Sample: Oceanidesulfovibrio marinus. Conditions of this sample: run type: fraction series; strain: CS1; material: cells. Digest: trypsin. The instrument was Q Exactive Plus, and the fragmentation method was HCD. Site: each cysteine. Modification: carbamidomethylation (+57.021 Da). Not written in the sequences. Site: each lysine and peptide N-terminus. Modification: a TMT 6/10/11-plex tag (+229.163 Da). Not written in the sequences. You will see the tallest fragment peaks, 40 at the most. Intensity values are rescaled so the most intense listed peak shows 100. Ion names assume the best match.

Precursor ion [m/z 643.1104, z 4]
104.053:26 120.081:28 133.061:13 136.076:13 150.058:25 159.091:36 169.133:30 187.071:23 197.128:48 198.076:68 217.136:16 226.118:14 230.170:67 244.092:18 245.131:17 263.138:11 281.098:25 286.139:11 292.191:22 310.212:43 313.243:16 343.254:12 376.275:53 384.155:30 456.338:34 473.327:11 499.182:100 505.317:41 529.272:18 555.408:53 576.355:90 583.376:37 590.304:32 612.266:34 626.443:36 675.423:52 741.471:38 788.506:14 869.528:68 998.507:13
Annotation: 150.058 [y1] | 281.098 [y2] | 590.304 [y5] | 529.272 [y17++++] | 343.254 [b1] | 456.338 [b2] | 555.408 [b3] | 626.443 [b4] | 741.471 [b5] | 869.528 [b6] | 286.139 [int VAD] | 310.212 [int PVL] | 583.376 [int PQK] | 104.053 [M immonium] | 230.170 [intact tag]
Call: LIVADQIADDNPQKPVLMM
Confidence in the match: 99%
Not ruled out: none close
Modified residues: only the fixed ones
Formula: C108[13C]8H195N25[15N]2O33S2
Bonds covered: 9 of 18
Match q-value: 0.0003
Order taken from the database: I7-K14, P15-L17